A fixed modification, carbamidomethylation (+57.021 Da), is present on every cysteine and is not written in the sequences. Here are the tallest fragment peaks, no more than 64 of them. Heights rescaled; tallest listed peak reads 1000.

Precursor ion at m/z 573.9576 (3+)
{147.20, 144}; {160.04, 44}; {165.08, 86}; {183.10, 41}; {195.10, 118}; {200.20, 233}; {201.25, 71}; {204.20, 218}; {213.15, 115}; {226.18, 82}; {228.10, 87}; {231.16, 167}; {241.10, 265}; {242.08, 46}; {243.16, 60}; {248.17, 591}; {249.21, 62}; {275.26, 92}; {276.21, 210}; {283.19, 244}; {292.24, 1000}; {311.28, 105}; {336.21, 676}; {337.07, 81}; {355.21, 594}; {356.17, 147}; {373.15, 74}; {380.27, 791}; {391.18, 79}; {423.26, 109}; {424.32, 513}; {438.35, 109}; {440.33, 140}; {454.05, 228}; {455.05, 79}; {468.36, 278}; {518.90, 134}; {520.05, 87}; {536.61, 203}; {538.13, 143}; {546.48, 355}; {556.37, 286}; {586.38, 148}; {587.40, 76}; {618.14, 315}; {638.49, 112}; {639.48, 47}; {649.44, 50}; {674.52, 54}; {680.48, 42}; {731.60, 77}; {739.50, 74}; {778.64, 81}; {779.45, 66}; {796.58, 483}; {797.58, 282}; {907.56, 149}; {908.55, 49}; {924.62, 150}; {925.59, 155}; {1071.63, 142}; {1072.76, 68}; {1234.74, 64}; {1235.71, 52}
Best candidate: WVSLTPEEFDQLQK
Estimated confidence: 0.98
Formula: C79H118N18O25 | Monoisotopic mass: 1718.8516 Da | Precursor error: -0.3 ppm | Cleavages seen: 6 of 13 | Source protein: Diacylglycerol kinase gamma (DGKG, P49619) | Location: 6-19 | Taxon: Homo sapiens
Labelled peaks: 147.20 (y1); 275.26 (y2); 907.56 (y7); 454.05 (y7^2+); 518.90 (y8^2+); 1234.74 (y10); 618.14 (y10^2+); 674.52 (y11^2+); 373.15 (b3); 355.21 (b3-18); 468.36 (b4-18); 778.64 (b13-18^2+ or y6); 356.17 (b3-18 iso1); 908.55 (y7 iso1); 1235.71 (y10 iso1)

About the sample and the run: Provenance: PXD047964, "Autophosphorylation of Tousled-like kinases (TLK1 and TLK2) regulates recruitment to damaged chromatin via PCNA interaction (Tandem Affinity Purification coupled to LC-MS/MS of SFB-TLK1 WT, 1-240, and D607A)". Sample origin: Homo sapiens. Sample conditions: strain: HEK293T; material: cells; treatment: tandem affinity purification with SFB-TLK1 bait; extract: streptavidin and S-protein affinity purified complexes. Enzymatic digestion was performed using trypsin. Tandem mass spectra were obtained on Orbitrap Fusion Lumos. Expect fragment mass errors of up to 0.5 m/z.